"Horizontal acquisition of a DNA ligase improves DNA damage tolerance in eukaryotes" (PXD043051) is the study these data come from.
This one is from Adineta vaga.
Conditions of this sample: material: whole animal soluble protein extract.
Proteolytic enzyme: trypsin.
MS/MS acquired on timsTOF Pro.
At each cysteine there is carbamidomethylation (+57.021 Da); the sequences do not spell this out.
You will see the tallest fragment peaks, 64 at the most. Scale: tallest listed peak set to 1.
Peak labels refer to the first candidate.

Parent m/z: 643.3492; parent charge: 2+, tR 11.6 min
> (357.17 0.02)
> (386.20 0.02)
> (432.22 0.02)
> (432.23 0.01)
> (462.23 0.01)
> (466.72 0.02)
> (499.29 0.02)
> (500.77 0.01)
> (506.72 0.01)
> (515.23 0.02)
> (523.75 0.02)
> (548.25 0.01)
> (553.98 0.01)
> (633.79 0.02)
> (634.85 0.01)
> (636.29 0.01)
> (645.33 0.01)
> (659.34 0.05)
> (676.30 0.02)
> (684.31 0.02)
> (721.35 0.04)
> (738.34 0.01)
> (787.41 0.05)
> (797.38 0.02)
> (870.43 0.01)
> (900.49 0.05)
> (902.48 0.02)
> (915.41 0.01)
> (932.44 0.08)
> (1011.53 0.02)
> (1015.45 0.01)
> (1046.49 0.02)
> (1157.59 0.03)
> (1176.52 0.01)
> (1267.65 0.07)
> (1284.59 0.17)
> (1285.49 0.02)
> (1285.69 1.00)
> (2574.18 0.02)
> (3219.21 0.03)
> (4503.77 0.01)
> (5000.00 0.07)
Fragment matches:
- 659.34: y5
- 787.41: y6 +Q
- 900.49: y7 +L
- 1157.59: y9 +EQ
- 386.20: b3 +KEQ
- 499.29: b4 +L
- 870.43: b7 +QNE
- 1011.53: y8-NH3
- 1285.69: p
What it could be:
#1 KEQLQNEIQR (prob. 0.90)
Modified residues: none
Formula: C53H92N18O19
Calculated monoisotopic mass: 1284.6786 Da
Matched intensity: 59%
Bonds covered: 5 of 9
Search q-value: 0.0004
Observed mass: 1284.684 Da
Order taken from the database: E2-Q3, N6-E7, I8-R10